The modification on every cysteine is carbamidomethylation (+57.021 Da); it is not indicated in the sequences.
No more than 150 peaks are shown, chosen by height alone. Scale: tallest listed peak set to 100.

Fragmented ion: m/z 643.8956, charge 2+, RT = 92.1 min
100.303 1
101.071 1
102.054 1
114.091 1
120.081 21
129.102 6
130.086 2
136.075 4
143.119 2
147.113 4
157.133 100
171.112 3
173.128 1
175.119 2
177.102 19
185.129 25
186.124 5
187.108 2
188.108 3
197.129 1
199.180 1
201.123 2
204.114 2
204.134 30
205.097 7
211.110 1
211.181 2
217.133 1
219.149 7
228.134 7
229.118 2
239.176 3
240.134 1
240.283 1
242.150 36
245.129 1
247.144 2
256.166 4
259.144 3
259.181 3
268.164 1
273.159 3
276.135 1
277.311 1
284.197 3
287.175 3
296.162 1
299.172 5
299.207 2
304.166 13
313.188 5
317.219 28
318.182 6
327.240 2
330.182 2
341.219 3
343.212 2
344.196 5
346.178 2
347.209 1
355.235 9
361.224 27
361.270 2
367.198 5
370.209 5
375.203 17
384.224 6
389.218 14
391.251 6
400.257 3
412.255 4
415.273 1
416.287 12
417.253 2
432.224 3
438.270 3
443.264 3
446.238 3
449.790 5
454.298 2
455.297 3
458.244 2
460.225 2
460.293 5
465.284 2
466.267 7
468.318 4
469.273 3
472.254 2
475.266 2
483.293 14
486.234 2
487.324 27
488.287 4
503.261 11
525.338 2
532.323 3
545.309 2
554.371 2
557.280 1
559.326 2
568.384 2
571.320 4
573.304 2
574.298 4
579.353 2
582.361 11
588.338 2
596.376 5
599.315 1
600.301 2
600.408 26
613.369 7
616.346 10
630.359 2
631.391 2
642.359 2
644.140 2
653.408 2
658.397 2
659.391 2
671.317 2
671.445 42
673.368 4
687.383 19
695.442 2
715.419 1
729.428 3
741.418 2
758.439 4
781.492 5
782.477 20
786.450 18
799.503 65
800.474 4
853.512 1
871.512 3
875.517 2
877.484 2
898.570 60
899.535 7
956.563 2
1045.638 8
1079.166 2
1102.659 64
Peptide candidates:
1. AIGFVQAIAVIGK 0.99
Modified residues: none; Formula: C61H103N15O15; Bonds covered: 11 of 12; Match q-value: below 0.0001; Protein's organism: Pisum sativum; Measured neutral mass: 1285.777 Da; Residues the ladder does not order: A1-I2
Peak identities:
a2 157.133
y8 799.503
y11 1102.659
y9 898.570
y7 671.445
b3 242.150
y2 204.134
y3 317.219
y5 487.324
a4 361.224
y6 600.408
b2 185.129
imm(F) 120.081
y8-NH3 782.477
int. GF-CO 177.102
b7 687.383
int. FVQ 375.203
b4 389.218
int. GFV 304.166
y4 416.287
b6 616.346
int. AIAV 355.235
y10 1045.638
int. VQ 228.134
int. FV-CO 219.149
int. GF 205.097
y1-H2O 129.102
int. IGF 318.182
int. QAIA 384.224
a5 460.293
y2-H2O 186.124
int. QAI 313.188
y9^2+ 449.790
int. VQA 299.172
int. AIA 256.166
b5 488.287
y1 147.113
b8 800.474
int. VQAI 412.255
int. IAV 284.197
b9 871.512
int. IG 171.112
int. FVQA 446.238
int. AVIG 341.219
int. GFVQ 432.224
y8^2+ 400.257
int. FV 247.144
y2-NH3 187.108
y1-NH3 130.086
y3-H2O 299.207
a7 659.391
int. IG-CO 143.119
int. IGFV 417.253
imm(Q) 101.071
b6-NH3 599.315

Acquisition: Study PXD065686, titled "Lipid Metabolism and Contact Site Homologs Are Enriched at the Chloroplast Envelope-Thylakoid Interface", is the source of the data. In terms of species, the sample is from Lathyrus oleraceus. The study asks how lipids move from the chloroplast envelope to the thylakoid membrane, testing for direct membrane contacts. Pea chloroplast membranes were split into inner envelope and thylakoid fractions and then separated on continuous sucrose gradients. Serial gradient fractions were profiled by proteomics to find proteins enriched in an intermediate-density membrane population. Conditions of this sample: material: chloroplast membrane fraction; extract: sucrose gradient membrane fraction, in-gel tryptic digest. Digestion was done with trypsin. The measurements were made on Orbitrap Eclipse.